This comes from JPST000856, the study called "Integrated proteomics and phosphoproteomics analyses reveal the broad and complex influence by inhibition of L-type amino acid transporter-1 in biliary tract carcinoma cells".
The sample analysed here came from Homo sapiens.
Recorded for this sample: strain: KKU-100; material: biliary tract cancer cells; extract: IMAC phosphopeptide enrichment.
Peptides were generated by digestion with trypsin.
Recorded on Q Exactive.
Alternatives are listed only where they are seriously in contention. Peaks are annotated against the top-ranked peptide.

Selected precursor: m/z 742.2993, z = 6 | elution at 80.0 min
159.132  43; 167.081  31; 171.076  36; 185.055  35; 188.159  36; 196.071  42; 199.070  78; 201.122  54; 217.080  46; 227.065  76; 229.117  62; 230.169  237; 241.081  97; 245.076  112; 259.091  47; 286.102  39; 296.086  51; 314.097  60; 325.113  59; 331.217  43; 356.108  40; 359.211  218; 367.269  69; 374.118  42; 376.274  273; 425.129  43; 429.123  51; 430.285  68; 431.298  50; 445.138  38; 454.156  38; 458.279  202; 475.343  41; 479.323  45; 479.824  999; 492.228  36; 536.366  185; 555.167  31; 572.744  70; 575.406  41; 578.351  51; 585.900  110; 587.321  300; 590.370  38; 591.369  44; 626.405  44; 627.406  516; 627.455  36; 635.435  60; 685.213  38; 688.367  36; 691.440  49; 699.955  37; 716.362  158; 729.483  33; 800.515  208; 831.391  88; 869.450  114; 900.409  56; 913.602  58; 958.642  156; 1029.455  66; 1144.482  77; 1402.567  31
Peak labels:
  376.274 y1 +K[+229.1629]
  367.269 y2++ +K[+229.1629]
  431.298 y3++ +Q
  958.642 y4 +P
  479.824 y4++
  536.366 y5++ +I
  585.900 y6++ +V
  635.435 y7++ +V
  699.955 y8++ +E
  359.211 b1 +[+229.1629]-E
  458.279 b2 +V
  587.321 b3 +E
  716.362 b4 +E
  831.391 b5 +D
  691.440 y8-NH3++
  900.409 b6-H3PO4
  1029.455 b7-H3PO4
  1144.482 b8-H3PO4
  1402.567 b10-H3PO4
  331.217 a1
  430.285 a2
  688.367 a4
  201.122 int VE-CO
  217.080 int ED-CO
  227.065 int ED-H2O
  229.117 int VE
  241.081 int EE-H2O
  245.076 int ED
  259.091 int EE
  356.108 int EED-H2O
  374.118 int EED
  230.169 tag ion
Top candidate: [+229.1629]-EVEEDS[+79.9663]EDEEMS[+79.9663]EDEEDDS[+79.9663]S[+79.9663]GEEVVIPQK[+229.1629]K[+229.1629]
How sure: 98%
Mods: a TMT 6/10/11-plex tag on the N-terminus, phosphorylation on S6, phosphorylation on S12, phosphorylation on S19, phosphorylation on S20, a TMT 6/10/11-plex tag on K29 and a TMT 6/10/11-plex tag on K30 | Theoretical neutral mass: 4447.7486 Da | Intensity explained: 66% | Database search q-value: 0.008 | Organism: Homo sapiens | Residues whose order the peaks leave open: S6-E22